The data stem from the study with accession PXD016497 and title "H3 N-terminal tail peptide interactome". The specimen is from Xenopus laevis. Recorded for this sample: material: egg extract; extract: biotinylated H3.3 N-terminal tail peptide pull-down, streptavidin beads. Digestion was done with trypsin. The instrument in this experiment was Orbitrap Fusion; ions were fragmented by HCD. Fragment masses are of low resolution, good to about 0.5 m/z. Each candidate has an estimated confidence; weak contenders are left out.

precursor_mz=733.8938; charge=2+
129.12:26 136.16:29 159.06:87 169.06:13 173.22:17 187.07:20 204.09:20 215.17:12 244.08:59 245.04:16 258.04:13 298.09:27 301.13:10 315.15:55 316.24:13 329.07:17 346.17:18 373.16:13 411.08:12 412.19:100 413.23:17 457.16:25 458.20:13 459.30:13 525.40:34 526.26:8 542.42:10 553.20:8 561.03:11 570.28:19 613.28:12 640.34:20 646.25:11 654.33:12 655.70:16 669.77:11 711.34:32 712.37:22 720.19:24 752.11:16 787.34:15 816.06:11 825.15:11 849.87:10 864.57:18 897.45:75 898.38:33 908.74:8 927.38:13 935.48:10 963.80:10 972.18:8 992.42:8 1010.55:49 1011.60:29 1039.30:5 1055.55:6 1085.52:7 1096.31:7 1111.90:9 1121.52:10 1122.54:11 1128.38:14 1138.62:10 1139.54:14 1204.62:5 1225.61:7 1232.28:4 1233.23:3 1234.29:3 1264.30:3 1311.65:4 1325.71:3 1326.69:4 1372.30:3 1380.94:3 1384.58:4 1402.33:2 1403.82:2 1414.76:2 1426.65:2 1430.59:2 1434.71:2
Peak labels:
| m/z | ion |
|---|---|
| 244.08 | y2 |
| 315.15 | y3 |
| 412.19 | y4 |
| 525.40 | y5 |
| 640.34 | y6 |
| 711.34 | y7 |
| 897.45 | y8 |
| 1010.55 | y9 |
| 1138.62 | y10 |
| 329.07 | b3 |
| 457.16 | b4 |
| 570.28 | b5 |
| 1055.55 | b9 |
| 129.12 | y1-H2O |
| 298.09 | y3-NH3 |
| 992.42 | y9-H2O |
| 1121.52 | y10-NH3 |
| 553.20 | b5-NH3 |
| 301.13 | a3 |
| 159.06 | Imm-W |
| 413.23 | y4 isotope |
| 526.26 | y5 isotope |
| 898.38 | y8 isotope |
| 1011.60 | y9 isotope |
Candidate sequences: {"AAWQIWADIPAPK": "99%"}
Elemental formula: C71H103N17O17; Cleavages seen: 9 of 12; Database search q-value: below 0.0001; Stretches of unproven order: A1-W3, P12-K13